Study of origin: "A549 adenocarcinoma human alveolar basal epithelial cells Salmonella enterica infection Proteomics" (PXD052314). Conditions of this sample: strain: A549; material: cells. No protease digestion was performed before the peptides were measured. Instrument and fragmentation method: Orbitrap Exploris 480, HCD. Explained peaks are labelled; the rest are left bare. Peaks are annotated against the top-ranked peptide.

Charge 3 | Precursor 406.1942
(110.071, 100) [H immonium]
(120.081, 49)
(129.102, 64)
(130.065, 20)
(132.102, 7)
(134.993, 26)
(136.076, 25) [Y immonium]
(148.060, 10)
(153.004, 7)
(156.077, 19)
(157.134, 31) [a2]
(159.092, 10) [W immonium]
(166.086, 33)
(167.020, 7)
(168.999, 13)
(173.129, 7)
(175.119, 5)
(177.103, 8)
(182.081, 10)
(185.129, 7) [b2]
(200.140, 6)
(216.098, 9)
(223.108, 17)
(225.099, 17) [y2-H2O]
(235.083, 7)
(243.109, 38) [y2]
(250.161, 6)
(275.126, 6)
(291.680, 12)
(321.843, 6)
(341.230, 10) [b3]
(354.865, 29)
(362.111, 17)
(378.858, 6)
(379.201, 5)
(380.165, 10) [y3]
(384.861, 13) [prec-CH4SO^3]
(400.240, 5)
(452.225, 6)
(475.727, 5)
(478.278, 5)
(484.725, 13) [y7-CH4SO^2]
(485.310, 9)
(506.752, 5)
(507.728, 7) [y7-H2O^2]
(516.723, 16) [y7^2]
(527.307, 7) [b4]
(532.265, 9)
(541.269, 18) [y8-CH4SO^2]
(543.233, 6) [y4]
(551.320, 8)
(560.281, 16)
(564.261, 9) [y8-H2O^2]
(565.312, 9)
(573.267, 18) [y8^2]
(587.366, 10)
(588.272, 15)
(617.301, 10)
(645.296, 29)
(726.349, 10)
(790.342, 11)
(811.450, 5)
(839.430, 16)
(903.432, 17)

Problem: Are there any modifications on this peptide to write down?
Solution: Yes, modified as follows: oxidation on M5.

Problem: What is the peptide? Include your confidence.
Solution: ALRWM[Oxidation]YHHS
How sure: near certain, 99%

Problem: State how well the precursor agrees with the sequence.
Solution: Against the calculated m/z of 406.1942, the error is 0.0 ppm.

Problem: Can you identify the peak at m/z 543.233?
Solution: For m/z 543.233, the assignment is y4: the last 4 residues (YHHS), charge 1+.

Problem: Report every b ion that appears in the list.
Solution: b2, b3 and b4.

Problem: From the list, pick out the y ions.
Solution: y2, y3, y4, y7 and y8.